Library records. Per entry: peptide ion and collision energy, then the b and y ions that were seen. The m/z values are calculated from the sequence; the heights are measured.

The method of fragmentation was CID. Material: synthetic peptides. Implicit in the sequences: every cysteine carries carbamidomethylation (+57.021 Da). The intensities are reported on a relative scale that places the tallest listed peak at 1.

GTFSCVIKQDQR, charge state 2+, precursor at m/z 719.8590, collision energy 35
303.178 Th, 0.91 y2
393.177 Th, 0.02 b4
418.204 Th, 0.07 y3
443.759 Th, 0.01 y7²⁺
523.774 Th, 0.04 y8²⁺
546.263 Th, 0.26 y4
553.208 Th, 0.01 b5
567.290 Th, 0.08 y9²⁺
568.774 Th, 0.01 b10²⁺
632.803 Th, 0.02 b11²⁺
640.824 Th, 0.09 y10²⁺
652.276 Th, 0.05 b6
674.358 Th, 0.49 y5
691.348 Th, 0.04 y11²⁺
765.360 Th, 0.05 b7
787.442 Th, 0.35 y6
886.510 Th, 0.16 y7
893.455 Th, 0.08 b8
1021.514 Th, 0.07 b9
1046.541 Th, 0.10 y8
1133.573 Th, 0.07 y9
1136.541 Th, 1.00 b10
1264.599 Th, 0.03 b11

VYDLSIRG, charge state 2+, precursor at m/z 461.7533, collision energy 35
232.140 Th, 0.03 y2
263.139 Th, 0.34 b2
345.224 Th, 0.09 y3
378.166 Th, 0.26 b3
412.219 Th, 0.02 y7²⁺
424.237 Th, 0.16 b7²⁺
432.257 Th, 0.27 y4
491.250 Th, 0.10 b4
545.341 Th, 0.15 y5
578.282 Th, 0.04 b5
660.367 Th, 1.00 y6
823.431 Th, 0.06 y7

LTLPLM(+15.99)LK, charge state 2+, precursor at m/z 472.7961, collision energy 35
215.139 Th, 0.24 b2
260.197 Th, 0.01 y2
309.188 Th, 0.04 y5²⁺
328.223 Th, 0.03 b3
365.730 Th, 0.42 y6²⁺
407.232 Th, 0.02 y3
416.254 Th, 0.03 y7²⁺
520.316 Th, 0.02 y4
617.369 Th, 1.00 y5
730.453 Th, 0.64 y6
831.501 Th, 0.05 y7

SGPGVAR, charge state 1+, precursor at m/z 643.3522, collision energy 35
242.114 Th, 0.03 b3
246.156 Th, 0.10 y2
299.135 Th, 0.39 b4
345.224 Th, 0.07 y3
398.203 Th, 1.00 b5
402.246 Th, 0.10 y4
469.241 Th, 0.34 b6
499.299 Th, 0.56 y5
556.320 Th, 0.21 y6

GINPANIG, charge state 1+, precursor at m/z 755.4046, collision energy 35
453.246 Th, 0.04 b5
471.256 Th, 0.57 y5
567.289 Th, 0.30 b6
585.299 Th, 0.17 y6
680.373 Th, 1.00 b7

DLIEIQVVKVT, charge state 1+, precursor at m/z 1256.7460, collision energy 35
471.245 Th, 0.03 b4
584.329 Th, 0.04 b5
712.388 Th, 0.04 b6
786.508 Th, 0.02 y7
811.456 Th, 0.23 b7
910.524 Th, 0.25 b8
1038.619 Th, 0.04 b9
1137.688 Th, 1.00 b10
1141.719 Th, 0.04 y10

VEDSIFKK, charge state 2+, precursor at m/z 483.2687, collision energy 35
147.113 Th, 0.04 y1
229.118 Th, 0.30 b2
275.208 Th, 0.04 y2
311.700 Th, 0.02 y5²⁺
344.145 Th, 0.12 b3
369.213 Th, 0.13 y6²⁺
422.276 Th, 0.15 y3
431.177 Th, 0.08 b4
433.735 Th, 0.21 y7²⁺
535.360 Th, 0.07 y4
544.261 Th, 0.04 b5
622.392 Th, 0.24 y5
691.330 Th, 0.04 b6
737.419 Th, 1.00 y6
819.425 Th, 0.04 b7
866.462 Th, 0.20 y7

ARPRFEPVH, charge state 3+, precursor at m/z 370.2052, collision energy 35
156.077 Th, 0.28 y1
228.146 Th, 0.02 b2
241.153 Th, 0.03 b4²⁺
314.688 Th, 0.02 b5²⁺
352.198 Th, 0.08 y3
379.209 Th, 0.06 b6²⁺
427.735 Th, 0.05 b7²⁺
441.235 Th, 0.05 y7²⁺
477.269 Th, 1.00 b8²⁺

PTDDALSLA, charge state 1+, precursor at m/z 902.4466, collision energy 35
314.135 Th, 0.13 b3
429.162 Th, 0.37 b4
500.199 Th, 0.27 b5
613.283 Th, 0.64 b6
700.315 Th, 0.52 b7
805.394 Th, 0.03 y8
813.399 Th, 1.00 b8

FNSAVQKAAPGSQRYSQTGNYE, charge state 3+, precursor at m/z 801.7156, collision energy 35
262.119 Th, 0.03 b2
311.124 Th, 0.15 y2
349.151 Th, 0.01 b3
420.188 Th, 0.01 b4
425.167 Th, 0.03 y3
482.188 Th, 0.04 y4
507.772 Th, 0.01 b10²⁺
519.256 Th, 0.03 b5
536.283 Th, 0.03 b11²⁺
559.249 Th, 0.03 y9²⁺
579.799 Th, 0.01 b12²⁺
583.236 Th, 0.25 y5
623.278 Th, 0.03 y10²⁺
643.828 Th, 0.06 b13²⁺
647.315 Th, 0.03 b6
666.794 Th, 0.03 y11²⁺
695.305 Th, 0.04 y12²⁺
711.294 Th, 0.10 y6
721.879 Th, 0.24 b14²⁺
743.831 Th, 1.00 y13²⁺
775.410 Th, 0.15 b7
779.350 Th, 0.16 y14²⁺
814.869 Th, 0.03 y15²⁺
846.447 Th, 0.22 b8
878.916 Th, 0.07 y16²⁺
910.956 Th, 0.94 b17²⁺
917.484 Th, 0.34 b9
942.945 Th, 0.16 y17²⁺
961.390 Th, 0.60 y8
989.990 Th, 0.16 b19²⁺
992.480 Th, 0.15 y18²⁺
1027.998 Th, 0.12 y19²⁺
1047.012 Th, 0.97 b20²⁺
1071.558 Th, 0.41 b11
1128.543 Th, 0.37 b21²⁺
1486.656 Th, 0.03 y13

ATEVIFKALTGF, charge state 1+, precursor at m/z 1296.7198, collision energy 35
401.203 Th, 0.08 b4
514.287 Th, 0.12 b5
636.372 Th, 0.15 y6
661.356 Th, 0.18 b6
783.440 Th, 0.11 y7
789.451 Th, 0.07 b7
860.488 Th, 1.00 b8
896.524 Th, 0.04 y8
973.572 Th, 0.78 b9
995.592 Th, 0.14 y9
1074.619 Th, 0.75 b10
1131.641 Th, 0.44 b11

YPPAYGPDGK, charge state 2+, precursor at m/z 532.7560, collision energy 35
204.134 Th, 0.04 y2
261.123 Th, 0.20 b2
358.176 Th, 0.01 b3
402.698 Th, 0.23 y8²⁺
429.213 Th, 0.03 b4
451.224 Th, 0.37 y9²⁺
473.235 Th, 0.05 y5
592.277 Th, 0.04 b5
636.299 Th, 0.06 y6
707.336 Th, 0.03 y7
804.389 Th, 1.00 y8
861.378 Th, 0.09 b8
901.441 Th, 0.01 y9